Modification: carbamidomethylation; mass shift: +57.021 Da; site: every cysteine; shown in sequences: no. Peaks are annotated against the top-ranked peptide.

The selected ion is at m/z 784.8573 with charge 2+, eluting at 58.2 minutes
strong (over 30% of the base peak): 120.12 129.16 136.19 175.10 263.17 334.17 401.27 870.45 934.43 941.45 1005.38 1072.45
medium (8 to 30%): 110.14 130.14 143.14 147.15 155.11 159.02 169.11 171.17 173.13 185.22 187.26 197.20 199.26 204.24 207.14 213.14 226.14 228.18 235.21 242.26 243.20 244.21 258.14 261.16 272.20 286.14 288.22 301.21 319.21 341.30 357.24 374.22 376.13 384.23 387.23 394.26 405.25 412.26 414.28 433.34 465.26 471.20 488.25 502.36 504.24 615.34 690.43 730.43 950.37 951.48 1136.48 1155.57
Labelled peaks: 175.10: y1 | 401.27: y3 | 502.36: y4 | 615.34: y5 | 730.43: y6 | 934.43: y8 | 1005.38: y9 | 1136.48: y10 | 263.17: b2 | 334.17: b3 | 433.34: b4 | 286.14: y2-H2O | 384.23: y3-NH3 | 235.21: a2 | 405.25: a4
Candidate peptides: {"FDAVMAGM(+15.99)DITPER": 0.98}
Calculated monoisotopic mass: 1567.7011 Da | Precursor error: -0.6 ppm | Matched intensity: 36%

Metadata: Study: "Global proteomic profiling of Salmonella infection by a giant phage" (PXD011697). The sample: organism: Salmonella enterica serovar Typhimurium; material: cells; medium: M9CA medium with glucose. Cleavage enzyme: trypsin. The mass spectrometer used for acquisition was Orbitrap Fusion Lumos. Fragments were measured at unit resolution, so match them within 0.5 m/z.